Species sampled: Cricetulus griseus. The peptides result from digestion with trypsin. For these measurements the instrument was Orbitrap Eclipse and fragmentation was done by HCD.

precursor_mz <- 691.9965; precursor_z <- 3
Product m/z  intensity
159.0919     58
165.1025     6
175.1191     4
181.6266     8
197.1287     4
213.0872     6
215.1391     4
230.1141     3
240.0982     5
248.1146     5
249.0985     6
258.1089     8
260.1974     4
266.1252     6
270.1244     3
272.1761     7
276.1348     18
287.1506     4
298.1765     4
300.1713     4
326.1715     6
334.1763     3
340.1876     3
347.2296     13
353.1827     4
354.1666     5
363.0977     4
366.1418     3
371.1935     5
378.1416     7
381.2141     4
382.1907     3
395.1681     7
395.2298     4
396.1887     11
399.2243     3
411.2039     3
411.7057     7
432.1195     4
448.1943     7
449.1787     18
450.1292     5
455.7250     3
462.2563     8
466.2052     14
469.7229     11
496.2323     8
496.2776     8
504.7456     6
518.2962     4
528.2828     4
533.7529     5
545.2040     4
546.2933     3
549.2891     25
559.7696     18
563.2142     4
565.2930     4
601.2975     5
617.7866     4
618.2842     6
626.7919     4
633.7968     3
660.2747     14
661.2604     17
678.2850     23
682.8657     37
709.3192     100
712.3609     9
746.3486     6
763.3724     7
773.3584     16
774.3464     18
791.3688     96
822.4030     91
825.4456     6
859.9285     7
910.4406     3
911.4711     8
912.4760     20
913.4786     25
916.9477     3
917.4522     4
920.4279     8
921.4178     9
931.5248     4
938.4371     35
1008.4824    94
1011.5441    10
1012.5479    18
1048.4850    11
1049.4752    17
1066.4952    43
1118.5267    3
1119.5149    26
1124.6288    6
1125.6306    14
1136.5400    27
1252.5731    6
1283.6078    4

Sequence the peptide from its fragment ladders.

Precursor (3+) at m/z 691.9965: neutral mass 2072.968 Da.

y series | from C-terminus | start H2O + H+ (19.018):
y2 260.1974: +241.1796 = a gap that could be K + L/I
y3 347.2296: +87.0322 = S
y4 462.2563: +115.0267 = D
y5 549.2891: +87.0328 = S
y6 709.3192: +160.0301 = C(+57.02)
y7 822.4030: +113.0838 = L/I
y8 1008.4824: +186.0794 = W
y9 1136.5400: +128.0576 = Q
y10 1283.6078: +147.0678 = F
From the last y ion to the intact peptide (MH+): 790.37 = a gap, not read here

b ladder from the N-terminus, baseline proton = 1.007:
b2 266.1252: +265.1179 = a gap that could be H + Q
b3 395.1681: +129.0429 = E
b4 466.2052: +71.0371 = A
b6 678.2850: +212.0798 = a gap that could be D + P
b7 791.3688: +113.0838 = L/I
b8 938.4371: +147.0683 = F
b9 1066.4952: +128.0581 = Q
b10 1252.5731: +186.0779 = W

Partial sequence: [265.1179]EA[212.0798]LFQWLC[+57.0215]SDS[241.1796]. Each L may be isoleucine.

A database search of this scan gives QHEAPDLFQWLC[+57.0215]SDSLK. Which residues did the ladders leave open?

- QH: calculated 265.117, observed 265.1179
- PD: calculated 212.080, observed 212.0798
- LK: calculated 241.179, observed 241.1796
The whole peptide comes to 2072.963 Da, against 2072.968 measured.

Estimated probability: 99%
Fragment annotation:
m/z 159.0919: imm(W)
m/z 213.0872: int. PD
m/z 248.1146: b(2)-H2O
m/z 249.0985: b(2)-NH3
m/z 260.1974: y(2)
m/z 266.1252: b(2)
m/z 272.1761: int. WL-CO
m/z 276.1348: int. FQ
m/z 300.1713: int. WL
m/z 326.1715: int. PDL
m/z 347.2296: y(3)
m/z 363.0977: int. C[+57.0215]SD
m/z 378.1416: b(3)-NH3
m/z 395.1681: b(3)
m/z 396.1887: b(7) 2+
m/z 411.7057: y(7) 2+
m/z 448.1943: b(4)-H2O
m/z 449.1787: b(4)-NH3
m/z 450.1292: int. C[+57.0215]SDS
m/z 462.2563: y(4)
m/z 466.2052: b(4)
m/z 469.7229: b(8) 2+
m/z 496.2323: y(8)-NH3 2+
m/z 504.7456: y(8) 2+
m/z 533.7529: b(9) 2+
m/z 549.2891: y(5)
m/z 559.7696: y(9)-H2O 2+
m/z 601.2975: int. PDLFQ
m/z 617.7866: b(10)-H2O 2+
m/z 618.2842: b(10)-NH3 2+
m/z 626.7919: b(10) 2+
m/z 633.7968: y(10)-NH3 2+
m/z 660.2747: b(6)-H2O
m/z 661.2604: b(6)-NH3
m/z 678.2850: b(6)
m/z 709.3192: y(6)
m/z 763.3724: a(7)
m/z 773.3584: b(7)-H2O
m/z 774.3464: b(7)-NH3
m/z 791.3688: b(7)
m/z 822.4030: y(7)
m/z 910.4406: a(8)
m/z 920.4279: b(8)-H2O
m/z 921.4178: b(8)-NH3
m/z 938.4371: b(8)
m/z 1008.4824: y(8)
m/z 1048.4850: b(9)-H2O
m/z 1049.4752: b(9)-NH3
m/z 1066.4952: b(9)
m/z 1118.5267: y(9)-H2O
m/z 1119.5149: y(9)-NH3
m/z 1136.5400: y(9)
m/z 1252.5731: b(10)
m/z 1283.6078: y(10)